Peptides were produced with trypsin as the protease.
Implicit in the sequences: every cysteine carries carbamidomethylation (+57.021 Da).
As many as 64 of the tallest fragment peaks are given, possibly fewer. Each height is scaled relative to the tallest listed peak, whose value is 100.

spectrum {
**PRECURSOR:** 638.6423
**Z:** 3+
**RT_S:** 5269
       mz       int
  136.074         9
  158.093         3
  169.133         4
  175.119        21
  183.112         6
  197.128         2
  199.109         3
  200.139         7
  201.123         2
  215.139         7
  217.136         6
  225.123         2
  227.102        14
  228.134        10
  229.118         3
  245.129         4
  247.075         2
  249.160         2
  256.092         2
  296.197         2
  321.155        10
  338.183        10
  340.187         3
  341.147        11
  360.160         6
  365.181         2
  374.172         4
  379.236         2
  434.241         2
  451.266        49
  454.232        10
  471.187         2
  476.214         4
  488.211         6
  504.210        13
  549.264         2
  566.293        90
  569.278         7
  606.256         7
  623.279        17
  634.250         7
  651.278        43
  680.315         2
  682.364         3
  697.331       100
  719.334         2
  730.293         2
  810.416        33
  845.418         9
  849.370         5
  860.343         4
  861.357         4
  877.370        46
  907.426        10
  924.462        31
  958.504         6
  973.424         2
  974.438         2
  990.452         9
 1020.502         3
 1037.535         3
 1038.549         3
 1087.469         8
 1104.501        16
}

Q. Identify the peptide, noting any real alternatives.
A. FPENYPELNLMDLYR (0.98)

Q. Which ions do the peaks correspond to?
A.
175.119  y1
338.183  y2
451.266  y3
566.293  y4
697.331  y5
810.416  y6
924.462  y7
1037.535  y8
245.129  b2
374.172  b3
488.211  b4
651.278  b5
877.370  b7
990.452  b8
1104.501  b9
158.093  y1-NH3
321.155  y2-NH3
434.241  y3-NH3
549.264  y4-NH3
680.315  y5-NH3
907.426  y7-NH3
471.187  b4-NH3
634.250  b5-NH3
860.343  b7-NH3
973.424  b8-NH3
1087.469  b9-NH3
217.136  a2
623.279  a5
199.109  internal PE-CO
200.139  internal LN-CO
201.123  internal DL-CO
227.102  internal PE
228.134  internal LN
229.118  internal DL
247.075  internal MD
340.187  internal PEL
341.147  internal PEN
360.160  internal LMD
454.232  internal PELN
504.210  internal PENY
136.074  immonium Y